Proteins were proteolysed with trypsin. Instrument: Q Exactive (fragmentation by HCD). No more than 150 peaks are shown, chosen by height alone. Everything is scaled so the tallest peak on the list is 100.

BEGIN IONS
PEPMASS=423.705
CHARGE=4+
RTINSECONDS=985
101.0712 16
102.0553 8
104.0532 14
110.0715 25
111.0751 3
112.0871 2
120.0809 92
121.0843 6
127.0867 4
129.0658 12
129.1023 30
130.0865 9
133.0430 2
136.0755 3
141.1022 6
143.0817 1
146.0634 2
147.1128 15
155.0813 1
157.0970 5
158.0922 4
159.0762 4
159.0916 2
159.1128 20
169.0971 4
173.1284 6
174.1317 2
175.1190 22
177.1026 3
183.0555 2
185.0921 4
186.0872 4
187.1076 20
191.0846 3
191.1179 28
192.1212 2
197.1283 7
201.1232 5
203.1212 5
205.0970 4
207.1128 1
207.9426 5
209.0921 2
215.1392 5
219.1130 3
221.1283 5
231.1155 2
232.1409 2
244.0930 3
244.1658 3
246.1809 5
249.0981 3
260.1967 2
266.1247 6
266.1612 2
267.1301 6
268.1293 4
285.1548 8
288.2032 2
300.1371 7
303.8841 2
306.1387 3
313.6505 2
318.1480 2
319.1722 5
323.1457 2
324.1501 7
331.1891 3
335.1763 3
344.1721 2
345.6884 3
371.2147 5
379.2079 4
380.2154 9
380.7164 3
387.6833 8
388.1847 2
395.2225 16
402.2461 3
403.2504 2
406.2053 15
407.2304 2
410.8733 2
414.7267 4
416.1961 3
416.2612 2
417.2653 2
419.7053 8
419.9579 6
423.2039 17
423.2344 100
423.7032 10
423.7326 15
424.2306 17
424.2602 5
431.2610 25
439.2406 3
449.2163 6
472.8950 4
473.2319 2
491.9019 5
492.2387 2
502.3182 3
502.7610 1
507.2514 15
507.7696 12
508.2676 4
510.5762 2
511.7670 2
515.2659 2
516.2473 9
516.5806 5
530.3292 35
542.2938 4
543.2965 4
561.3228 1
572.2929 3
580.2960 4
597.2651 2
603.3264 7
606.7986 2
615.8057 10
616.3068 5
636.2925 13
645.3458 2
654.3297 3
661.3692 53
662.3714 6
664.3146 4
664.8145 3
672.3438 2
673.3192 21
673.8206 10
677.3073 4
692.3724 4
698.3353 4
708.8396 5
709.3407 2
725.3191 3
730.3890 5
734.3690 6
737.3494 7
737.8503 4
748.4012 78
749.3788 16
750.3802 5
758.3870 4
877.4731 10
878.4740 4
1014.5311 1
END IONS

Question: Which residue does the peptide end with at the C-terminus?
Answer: It is arginine (R).

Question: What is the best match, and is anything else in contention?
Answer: AFGADSEHKLETSSGR (0.99)

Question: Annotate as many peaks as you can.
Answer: immonium E = 102.0553, immonium H = 110.0715, immonium H isotope = 111.0751, immonium R-NH3 = 112.0871, immonium F = 120.0809, immonium F isotope = 121.0843, y1-NH3 = 158.0922, y1 = 175.1190, a2 = 191.1179, a2 isotope = 192.1212, b2 = 219.1130, y2 = 232.1409, GAD internal = 244.0930, y3 = 319.1722, y4 = 406.2053, y11+++ = 410.8733, precursor++++ = 423.7032, y8++ = 439.2406, y12+++ = 449.2163, y13+++ = 472.8950, y13+++ isotope = 473.2319, y14+++ = 491.9019, y14+++ isotope = 492.2387, y5 = 507.2514, y9++ = 507.7696, y9++ isotope = 508.2676, y10++ = 572.2929, y11-H2O++ = 606.7986, y11++ = 615.8057, y11++ isotope = 616.3068, y6 = 636.2925, y12-H2O++ = 664.3146, y12-H2O++ isotope = 664.8145, y12++ = 673.3192, y12++ isotope = 673.8206, y13++ = 708.8396, y13++ isotope = 709.3407, y14++ = 737.3494, y14++ isotope = 737.8503, y7 = 749.3788, y7 isotope = 750.3802, y8 = 877.4731, y8 isotope = 878.4740, y9 = 1014.5311
Likely also present: VSMVGQVK [z=2] - y1 = 147.1128, b2 = 187.1076, y2 = 246.1809, b3 = 318.1480, y4 = 431.2610, y5 = 530.3292, y6 = 661.3692, y7 = 748.4012